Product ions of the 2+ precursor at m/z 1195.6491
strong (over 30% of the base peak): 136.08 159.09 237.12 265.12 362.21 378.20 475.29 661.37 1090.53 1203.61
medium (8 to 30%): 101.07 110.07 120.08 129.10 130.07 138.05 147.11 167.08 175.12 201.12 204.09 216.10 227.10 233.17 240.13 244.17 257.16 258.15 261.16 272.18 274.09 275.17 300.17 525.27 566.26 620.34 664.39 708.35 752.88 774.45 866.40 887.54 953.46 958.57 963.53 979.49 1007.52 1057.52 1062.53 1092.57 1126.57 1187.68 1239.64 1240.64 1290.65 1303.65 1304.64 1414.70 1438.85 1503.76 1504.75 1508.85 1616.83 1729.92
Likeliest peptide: TYIFIDEAHITQALIWLSQK, strong
Formula: C113H172N26O31; Calculated monoisotopic mass: 2389.2682 Da; Matched intensity: 75%; Cleavages seen: 15 of 19; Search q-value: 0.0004; Source protein: Alpha-2-macroglobulin (LOC113922167, A0A6J2D0A8); Species: Zalophus californianus; Observed mass: 2389.284 Da; Residues the ladder does not order: T1-Y2, I5-E7, T11-Q12
Fragment assignments: 147.11 = y1, 275.17 = y2, 362.21 = y3, 475.29 = y4, 661.37 = y5, 774.45 = y6, 887.54 = y7, 958.57 = y8, 1187.68 = y10, 1508.85 = y13, 265.12 = b2, 378.20 = b3, 525.27 = b4, 953.46 = b8, 1090.53 = b9, 1203.61 = b10, 1503.76 = b13, 1616.83 = b14, 1729.92 = b15, 129.10 = y1-H2O, 257.16 = y2-H2O, 258.15 = y2-NH3, 620.34 = b5-H2O, 1414.70 = b12-H2O, 708.35 = b12-NH3++, 237.12 = a2, 1062.53 = a9, 201.12 = int(LS), 216.10 = int(SQ), 233.17 = int(IF-CO), 261.16 = int(IF), 272.18 = int(IW-CO), 300.17 = int(IW), 101.07 = Imm-Q, 110.07 = Imm-H, 120.08 = Imm-F, 136.08 = Imm-Y, 159.09 = Imm-W

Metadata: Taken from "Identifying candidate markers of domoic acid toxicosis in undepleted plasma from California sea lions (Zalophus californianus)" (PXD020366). Sampled organism(s): Zalophus californianus. Recorded for this sample: material: plasma, undepleted. The digestion used trypsin. The instrument was Orbitrap Fusion Lumos.